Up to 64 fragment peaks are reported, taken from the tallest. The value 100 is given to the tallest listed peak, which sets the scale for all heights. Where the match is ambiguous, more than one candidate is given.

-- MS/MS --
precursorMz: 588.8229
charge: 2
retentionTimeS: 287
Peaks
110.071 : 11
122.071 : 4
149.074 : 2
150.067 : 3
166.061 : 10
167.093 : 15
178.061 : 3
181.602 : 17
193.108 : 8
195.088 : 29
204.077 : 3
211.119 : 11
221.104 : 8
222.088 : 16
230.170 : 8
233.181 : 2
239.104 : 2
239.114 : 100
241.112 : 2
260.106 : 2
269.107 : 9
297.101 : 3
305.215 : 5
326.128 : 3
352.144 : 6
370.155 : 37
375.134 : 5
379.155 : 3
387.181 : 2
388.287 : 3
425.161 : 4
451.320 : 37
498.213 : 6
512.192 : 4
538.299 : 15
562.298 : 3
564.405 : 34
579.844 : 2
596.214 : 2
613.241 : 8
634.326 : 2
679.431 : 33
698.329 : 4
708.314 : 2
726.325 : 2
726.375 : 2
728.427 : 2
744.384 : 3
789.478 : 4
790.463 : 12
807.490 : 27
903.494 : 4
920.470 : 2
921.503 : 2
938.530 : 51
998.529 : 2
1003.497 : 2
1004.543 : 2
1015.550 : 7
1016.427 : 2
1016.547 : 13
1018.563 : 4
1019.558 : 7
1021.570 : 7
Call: THMQDLK[TMTpro] - very strong, 99%
PTMs: a TMTpro tag on K7 | Calculated mass: 1175.6293 Da | Precursor error: +1.6 ppm | Bond coverage: 6 of 6 | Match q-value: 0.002
Ions assigned: 110.071 -> imm H; 211.119 -> a2; 221.104 -> b2-H2O; 239.114 -> b2; 241.112 -> int HM-CO; 260.106 -> int MQ; 269.107 -> int HM; 305.215 -> whole tag; 352.144 -> b3-H2O; 370.155 -> b3; 375.134 -> int MQD; 451.320 -> y1; 498.213 -> b4; 512.192 -> int HMQD; 538.299 -> y6++; 564.405 -> y2; 596.214 -> b5-NH3; 613.241 -> b5; 679.431 -> y3; 698.329 -> a6; 708.314 -> b6-H2O; 726.325 -> b6; 789.478 -> y4-H2O; 790.463 -> y4-NH3; 807.490 -> y4; 921.503 -> y5-NH3; 938.530 -> y5

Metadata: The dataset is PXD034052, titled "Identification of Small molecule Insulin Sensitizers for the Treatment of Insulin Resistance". This sample is of Mus musculus origin. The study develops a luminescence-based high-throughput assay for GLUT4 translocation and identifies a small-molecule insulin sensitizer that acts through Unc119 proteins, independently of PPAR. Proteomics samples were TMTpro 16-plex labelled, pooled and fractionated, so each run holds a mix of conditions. The sample: multiplex: pooled TMTpro-16plex channels of mixed experimental conditions. Digested with trypsin. Mass spectrometer Orbitrap Eclipse, fragmentation HCD.